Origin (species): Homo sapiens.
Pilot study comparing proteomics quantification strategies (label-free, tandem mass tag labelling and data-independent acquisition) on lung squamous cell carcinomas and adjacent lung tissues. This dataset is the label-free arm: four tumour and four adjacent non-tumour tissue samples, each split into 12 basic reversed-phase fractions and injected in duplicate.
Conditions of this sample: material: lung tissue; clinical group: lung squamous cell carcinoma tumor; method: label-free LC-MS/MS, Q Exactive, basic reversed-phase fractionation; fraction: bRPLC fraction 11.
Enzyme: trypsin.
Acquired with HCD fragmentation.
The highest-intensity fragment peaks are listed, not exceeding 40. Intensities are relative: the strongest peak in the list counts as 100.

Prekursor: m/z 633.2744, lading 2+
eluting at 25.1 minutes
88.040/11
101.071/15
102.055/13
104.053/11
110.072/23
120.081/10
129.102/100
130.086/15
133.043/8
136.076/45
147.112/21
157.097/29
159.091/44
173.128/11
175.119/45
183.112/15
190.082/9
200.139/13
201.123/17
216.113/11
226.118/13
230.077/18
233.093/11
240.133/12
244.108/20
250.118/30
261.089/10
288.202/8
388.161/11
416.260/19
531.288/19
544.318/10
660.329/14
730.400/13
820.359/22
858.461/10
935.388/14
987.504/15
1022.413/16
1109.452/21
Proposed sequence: [Carbamyl]-LSSDC[Carbamidomethyl]EDQIR
Match probability: 0.99
PTMs: carbamylation on the N-terminus and carbamidomethylation on C5
Bond coverage: 9 of 9
Source protein: Golgi apparatus protein 1 (GLG1, Q92896)
Protein's organism: Homo sapiens
Neutral mass: 1264.534 Da
Residues the ladder does not order: none
Assigned peaks:
88.040/11 [imm D]
101.071/15 [imm Q]
102.055/13 [imm E]
104.053/11 [n/a]
110.072/23 [n/a]
120.081/10 [n/a]
129.102/100 [a(1)]
130.086/15 [n/a]
133.043/8 [imm C(cam)]
136.076/45 [n/a]
147.112/21 [n/a]
157.097/29 [b(1)]
159.091/44 [n/a]
173.128/11 [n/a]
175.119/45 [y(1)]
183.112/15 [n/a]
190.082/9 [n/a]
200.139/13 [n/a]
201.123/17 [n/a]
216.113/11 [n/a]
226.118/13 [b(2)-H2O]
230.077/18 [n/a]
233.093/11 [n/a]
240.133/12 [n/a]
244.108/20 [n/a]
250.118/30 [n/a]
261.089/10 [n/a]
288.202/8 [y(2)]
388.161/11 [n/a]
416.260/19 [y(3)]
531.288/19 [y(4)]
544.318/10 [n/a]
660.329/14 [y(5)]
730.400/13 [n/a]
820.359/22 [y(6)]
858.461/10 [n/a]
935.388/14 [y(7)]
987.504/15 [n/a]
1022.413/16 [y(8)]
1109.452/21 [y(9)]